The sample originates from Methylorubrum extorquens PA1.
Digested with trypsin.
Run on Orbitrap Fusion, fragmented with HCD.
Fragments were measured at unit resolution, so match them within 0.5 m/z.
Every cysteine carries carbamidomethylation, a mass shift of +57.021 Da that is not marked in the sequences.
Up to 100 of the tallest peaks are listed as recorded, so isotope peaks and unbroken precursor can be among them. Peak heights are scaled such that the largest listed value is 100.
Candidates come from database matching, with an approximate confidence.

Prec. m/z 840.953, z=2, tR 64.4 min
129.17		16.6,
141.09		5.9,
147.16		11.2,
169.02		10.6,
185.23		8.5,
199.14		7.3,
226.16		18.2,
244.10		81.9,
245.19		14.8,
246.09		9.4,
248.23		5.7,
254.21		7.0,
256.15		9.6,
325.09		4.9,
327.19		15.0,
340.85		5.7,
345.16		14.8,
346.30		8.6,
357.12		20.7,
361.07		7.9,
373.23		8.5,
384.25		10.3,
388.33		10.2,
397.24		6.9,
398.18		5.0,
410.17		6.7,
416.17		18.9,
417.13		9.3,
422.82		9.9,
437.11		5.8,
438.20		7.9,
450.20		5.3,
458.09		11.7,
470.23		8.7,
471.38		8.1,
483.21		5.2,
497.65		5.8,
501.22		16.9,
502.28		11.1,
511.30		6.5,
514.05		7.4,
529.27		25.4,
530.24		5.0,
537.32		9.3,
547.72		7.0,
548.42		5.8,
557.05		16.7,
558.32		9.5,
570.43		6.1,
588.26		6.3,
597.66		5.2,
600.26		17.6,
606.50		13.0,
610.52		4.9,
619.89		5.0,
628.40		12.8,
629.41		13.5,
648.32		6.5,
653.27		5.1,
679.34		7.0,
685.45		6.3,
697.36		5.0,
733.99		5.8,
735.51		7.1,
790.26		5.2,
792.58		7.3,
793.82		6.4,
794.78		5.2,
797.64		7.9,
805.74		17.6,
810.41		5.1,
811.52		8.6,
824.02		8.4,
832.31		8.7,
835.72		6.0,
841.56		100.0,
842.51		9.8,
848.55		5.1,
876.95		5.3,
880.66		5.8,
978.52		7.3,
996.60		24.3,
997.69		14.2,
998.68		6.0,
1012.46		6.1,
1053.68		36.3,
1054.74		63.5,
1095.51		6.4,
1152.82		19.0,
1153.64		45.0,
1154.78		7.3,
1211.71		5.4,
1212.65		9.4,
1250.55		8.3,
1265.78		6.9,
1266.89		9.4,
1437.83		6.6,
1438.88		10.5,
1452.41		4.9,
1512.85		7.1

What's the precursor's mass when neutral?
1679.891 Da. Working: subtract the proton mass 1.00728 from the m/z, then multiply by 2.

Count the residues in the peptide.
Residues: 16.

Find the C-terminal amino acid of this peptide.
Lysine, symbol K.

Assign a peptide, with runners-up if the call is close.
APSCIVGPNDTVILPK [very high]

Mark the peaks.
- y1, 147.16
- y2, 244.10
- y3, 357.12
- y4, 470.23
- y8 2+, 450.20
- y9, 996.60
- y10, 1053.68
- y11, 1152.82
- y12, 1265.78
- y14, 1512.85
- y15 2+, 805.74
- b2, 169.02
- b3, 256.15
- b4, 416.17
- b5, 529.27
- b6, 628.40
- b7, 685.45
- b12, 1211.71
- b14, 1437.83
- y1-H2O, 129.17
- y2-H2O, 226.16
- y9-H2O, 978.52
- b5-H2O, 511.30
- b6-H2O, 610.52
- b11-NH3, 1095.51
- a2, 141.09
- a4, 388.33
- a5, 501.22
- a6, 600.26
- parent-H2O 2+, 832.31
- b5 isotope, 530.24
- y9 isotope, 997.69